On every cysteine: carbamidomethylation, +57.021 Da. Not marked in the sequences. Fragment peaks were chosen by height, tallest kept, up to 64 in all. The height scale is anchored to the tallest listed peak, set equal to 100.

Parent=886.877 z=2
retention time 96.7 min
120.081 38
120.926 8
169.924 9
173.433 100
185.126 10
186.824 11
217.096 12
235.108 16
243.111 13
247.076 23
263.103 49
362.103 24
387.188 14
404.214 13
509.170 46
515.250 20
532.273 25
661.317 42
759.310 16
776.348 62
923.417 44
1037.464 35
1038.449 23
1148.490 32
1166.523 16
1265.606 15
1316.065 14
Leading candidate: FDMDVQNFN[+0.9840]EQQEK, confident, 98%
Modifications: deamidation on N9
Elemental formula: C75H109N19O29S
Matched intensity: 70%
Interpreted peaks:
404.214 → y3
532.273 → y4
661.317 → y5
776.348 → y6
923.417 → y7
1037.464 → y8
263.103 → b2
509.170 → b4
387.188 → y3-NH3
515.250 → y4-NH3
759.310 → y6-NH3
1148.490 → y9-NH3
235.108 → a2
243.111 → internal QN
247.076 → internal DM
362.103 → internal DMD
120.081 → imm(F)

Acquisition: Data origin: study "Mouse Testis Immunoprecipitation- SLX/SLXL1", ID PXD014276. The sample was obtained from Mus musculus. Testis lysate IP with SLX/SLXL1 antibody on protein A Dynabeads, on-bead trypsin digestion, C18 desalting, nano LC (C18 50 cm, 180 min gradient), Orbitrap Fusion, data-dependent CID. Sample conditions: material: testis lysate; treatment: SLX/SLXL1 antibody immunoprecipitation. Protein digestion was performed with trypsin. Fragmentation | HCD.